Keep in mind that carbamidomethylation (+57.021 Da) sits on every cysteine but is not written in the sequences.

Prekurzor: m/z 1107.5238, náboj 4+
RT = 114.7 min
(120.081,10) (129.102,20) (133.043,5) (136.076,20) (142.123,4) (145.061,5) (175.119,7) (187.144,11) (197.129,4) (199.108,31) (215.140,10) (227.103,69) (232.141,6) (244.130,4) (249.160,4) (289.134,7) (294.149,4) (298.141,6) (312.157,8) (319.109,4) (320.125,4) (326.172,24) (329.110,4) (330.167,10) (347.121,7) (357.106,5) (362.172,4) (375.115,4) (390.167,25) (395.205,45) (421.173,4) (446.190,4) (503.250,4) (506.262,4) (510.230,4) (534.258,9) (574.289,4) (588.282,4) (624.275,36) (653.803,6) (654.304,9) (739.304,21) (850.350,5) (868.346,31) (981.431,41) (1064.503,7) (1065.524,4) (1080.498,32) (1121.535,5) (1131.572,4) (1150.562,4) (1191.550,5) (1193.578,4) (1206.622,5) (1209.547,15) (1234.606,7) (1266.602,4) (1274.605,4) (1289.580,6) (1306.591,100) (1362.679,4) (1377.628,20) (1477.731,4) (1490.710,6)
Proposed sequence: ITDFGLCKEGIKDGATM(ox)KTFCGTPEYLAPEVLEDNDYGR (prob. 99%)
Elemental formula: C192H296N48O66S3; Theoretical neutral mass: 4426.0443 Da; Share of listed intensity explained: 87%; Bond coverage: 21 of 38; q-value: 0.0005
Interpreted peaks: 1306.591 is y11; 227.103 is int(PE); 395.205 is y3; 981.431 is y8; 624.275 is y5; 1080.498 is y9; 868.346 is y7; 199.108 is int(TP); 390.167 is int(PEY); 326.172 is int(PEV); 739.304 is y6; 136.076 is Imm-Y; 1377.628 is y12; 1209.547 is y10; 187.144 is a2; 330.167 is b3; 120.081 is Imm-F; 215.140 is b2; 654.304 is y11^2 isotope; 534.258 is b5; 312.157 is b3-H2O; 289.134 is int(CK); 1234.606 is b11; 175.119 is y1; 1064.503 is b9; 653.803 is y11^2; 1490.710 is y13; 298.141 is int(APE); 1289.580 is y11-NH3; 232.141 is y2; 1121.535 is b10; 133.043 is Imm-C(cam); 1206.622 is a11; 320.125 is int(DFG); 244.130 is int(KD); 1477.731 is b13; 319.109 is int(CGT); 421.173 is int(TDFG); 503.250 is int(PEYL); 197.129 is b2-H2O; 1274.605 is b23^2; 506.262 is a5; 574.289 is int(PEYLA); 510.230 is y4

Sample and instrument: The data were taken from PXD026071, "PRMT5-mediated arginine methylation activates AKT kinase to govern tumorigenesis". The sample originates from Homo sapiens. The sample: strain: HEK293T; material: cells; genotype: HA-AKT1 overexpression; time: 48 h post transfection; extract: HA immunoprecipitation, AKT1 gel band. The protease here was trypsin. Recorded with HCD fragmentation (instrument: Orbitrap Fusion Lumos).